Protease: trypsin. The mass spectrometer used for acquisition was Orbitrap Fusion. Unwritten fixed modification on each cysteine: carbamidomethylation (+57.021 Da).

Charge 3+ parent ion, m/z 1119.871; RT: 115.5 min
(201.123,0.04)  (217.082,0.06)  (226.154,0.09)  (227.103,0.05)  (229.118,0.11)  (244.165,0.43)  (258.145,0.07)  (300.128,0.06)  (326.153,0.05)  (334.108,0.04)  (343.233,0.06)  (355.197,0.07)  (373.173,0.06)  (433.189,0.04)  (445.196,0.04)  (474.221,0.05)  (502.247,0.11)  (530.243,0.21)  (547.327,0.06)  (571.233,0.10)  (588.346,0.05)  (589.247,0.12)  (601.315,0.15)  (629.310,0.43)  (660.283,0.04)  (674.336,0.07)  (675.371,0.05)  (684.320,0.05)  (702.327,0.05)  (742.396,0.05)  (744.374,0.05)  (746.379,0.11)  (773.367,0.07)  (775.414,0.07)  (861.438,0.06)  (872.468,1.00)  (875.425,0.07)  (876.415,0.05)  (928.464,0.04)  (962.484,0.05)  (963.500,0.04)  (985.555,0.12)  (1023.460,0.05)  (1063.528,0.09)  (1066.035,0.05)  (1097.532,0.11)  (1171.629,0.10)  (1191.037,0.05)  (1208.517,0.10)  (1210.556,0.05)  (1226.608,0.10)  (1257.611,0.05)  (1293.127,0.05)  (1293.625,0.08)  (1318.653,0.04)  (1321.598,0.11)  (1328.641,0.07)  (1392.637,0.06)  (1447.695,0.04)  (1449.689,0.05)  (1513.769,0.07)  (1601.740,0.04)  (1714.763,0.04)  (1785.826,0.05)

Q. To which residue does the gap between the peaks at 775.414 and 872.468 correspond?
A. The spacing comes out at 97.054. That corresponds to proline (P), residue mass 97.053.

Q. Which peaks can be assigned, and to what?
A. {"244.165": "y2 +PK", "343.233": "y3 +V", "547.327": "y5 +GF", "775.414": "y7 +PM", "872.468": "y8 +P", "985.555": "y9 +I", "1171.629": "y11 +GE", "1318.653": "y12 +M(+15.99)", "1447.695": "y13 +E", "1293.127": "y23^2", "1328.641": "y24^2 +A", "229.118": "b2 +LD", "445.196": "b4 +TD", "589.247": "b6 +SG", "702.327": "b7 +I", "773.367": "b8 +A", "1023.460": "b10 +SY", "226.154": "y2-18", "571.233": "b6-18", "684.320": "b7-18", "201.123": "a2", "674.336": "a7", "217.082": "internal DT", "227.103": "internal PE", "258.145": "internal EK", "326.153": "internal PPM", "334.108": "internal EM(+15.99)G", "355.197": "internal PEK", "373.173": "internal EKD", "433.189": "internal PMGF", "530.243": "internal PPMGF", "629.310": "internal PPMGFV", "1293.625": "y23^2 13C"}

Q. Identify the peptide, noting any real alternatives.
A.
1. LDTDSGIASYAAPEKDLYEM(+15.99)GEIPPMGFVPK (confidence 0.99)

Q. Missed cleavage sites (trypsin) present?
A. 1 skipped, after K15.